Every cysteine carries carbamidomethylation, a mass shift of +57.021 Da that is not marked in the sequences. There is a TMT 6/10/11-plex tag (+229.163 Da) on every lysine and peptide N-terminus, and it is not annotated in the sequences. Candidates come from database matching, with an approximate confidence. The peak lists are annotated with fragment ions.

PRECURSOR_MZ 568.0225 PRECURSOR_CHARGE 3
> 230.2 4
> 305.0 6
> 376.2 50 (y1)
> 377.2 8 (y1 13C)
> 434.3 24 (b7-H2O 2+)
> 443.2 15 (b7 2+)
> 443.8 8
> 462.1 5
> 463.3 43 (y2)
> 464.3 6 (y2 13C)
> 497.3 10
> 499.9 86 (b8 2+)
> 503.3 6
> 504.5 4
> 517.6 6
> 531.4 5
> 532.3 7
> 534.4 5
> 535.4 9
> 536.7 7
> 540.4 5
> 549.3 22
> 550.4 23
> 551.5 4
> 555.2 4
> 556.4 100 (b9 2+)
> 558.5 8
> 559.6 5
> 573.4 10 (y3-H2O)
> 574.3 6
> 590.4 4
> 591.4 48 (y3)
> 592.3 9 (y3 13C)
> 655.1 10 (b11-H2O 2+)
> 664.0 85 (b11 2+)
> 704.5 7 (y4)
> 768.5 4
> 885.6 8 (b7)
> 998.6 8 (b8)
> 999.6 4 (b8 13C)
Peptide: EIAALSALIQSK
How sure: high
Other candidates: nothing close
PTMs: only the fixed ones | Chemical formula: C71[13C]8H138N16[15N]2O22 | Mass error: +0.9 ppm | Intensity explained: 76% | Cleavages seen: 5 of 11 | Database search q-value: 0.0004 | Neutral mass: 1701.046 Da | Residues the ladder does not order: E1-A7

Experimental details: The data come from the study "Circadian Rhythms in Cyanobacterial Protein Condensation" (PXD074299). In terms of species, the sample is from Synechococcus elongatus PCC 7942 = FACHB-805. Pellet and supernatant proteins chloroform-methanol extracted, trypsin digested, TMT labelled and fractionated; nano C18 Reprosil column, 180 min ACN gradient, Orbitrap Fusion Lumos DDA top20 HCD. Recorded for this sample: strain: PCC 7942; time: dusk; extract: insoluble pellet fraction. Proteolytic enzyme: trypsin. Which instrument and fragmentation? Orbitrap Fusion Lumos and CID. Low-resolution MS/MS; allow 0.5 m/z on fragment masses.